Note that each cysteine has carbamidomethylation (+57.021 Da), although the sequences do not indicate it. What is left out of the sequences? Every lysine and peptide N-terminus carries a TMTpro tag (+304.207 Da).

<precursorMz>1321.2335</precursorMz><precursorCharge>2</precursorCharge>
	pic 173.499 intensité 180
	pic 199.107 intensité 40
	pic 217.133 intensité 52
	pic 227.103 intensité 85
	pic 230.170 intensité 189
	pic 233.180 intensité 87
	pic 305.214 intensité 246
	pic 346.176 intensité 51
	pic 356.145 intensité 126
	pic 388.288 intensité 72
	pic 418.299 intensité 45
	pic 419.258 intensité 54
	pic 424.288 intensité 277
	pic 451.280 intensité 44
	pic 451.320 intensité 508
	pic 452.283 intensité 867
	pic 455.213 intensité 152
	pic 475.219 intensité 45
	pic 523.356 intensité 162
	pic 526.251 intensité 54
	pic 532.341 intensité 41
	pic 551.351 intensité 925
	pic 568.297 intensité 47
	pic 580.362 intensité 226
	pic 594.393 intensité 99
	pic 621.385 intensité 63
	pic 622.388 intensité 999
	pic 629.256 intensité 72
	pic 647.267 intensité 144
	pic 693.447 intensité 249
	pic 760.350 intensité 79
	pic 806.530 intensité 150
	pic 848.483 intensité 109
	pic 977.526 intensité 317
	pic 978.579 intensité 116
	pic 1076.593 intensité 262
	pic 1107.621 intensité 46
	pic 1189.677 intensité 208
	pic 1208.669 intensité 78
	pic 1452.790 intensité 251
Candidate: FVAPEEVLPFTEGDILEK (0.99)
Formula: C111[13C]14H195N21[15N]4O36
Calculated mass: 2640.4548 Da
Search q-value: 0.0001
Protein match: Translation initiation factor eIF2B subunit beta (Eif2b2, Q62818)
Taxon: Rattus norvegicus
Precursor neutral mass: 2640.452 Da
Order taken from the database: P4-E5, P9-F10, G13-D14
Ions assigned: 622.388 (b3), 551.351 (b2), 452.283 (b1), 451.320 (y1), 977.526 (b6), 424.288 (a1), 1076.593 (b7), 1452.790 (y10), 693.447 (y3), 305.214 (tag ion), 580.362 (y2), 1189.677 (b8), 523.356 (a2), 455.213 (internal-PEEV), 806.530 (y4), 647.267 (internal-PFTEGD), 356.145 (internal-PEE), 978.579 (y6), 848.483 (b5), 594.393 (a3), 227.103 (internal-PE), 1208.669 (y8), 346.176 (internal-PFT), 568.297 (internal-PEEVL), 1107.621 (y7), 475.219 (internal-PFTE), 199.107 (internal-PE-28)

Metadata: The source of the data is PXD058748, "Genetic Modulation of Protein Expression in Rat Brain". The specimen is from Rattus norvegicus. Sample details: material: whole brain. The proteins underwent trypsin digestion. Precursors were fragmented using HCD; instrument: Orbitrap Fusion.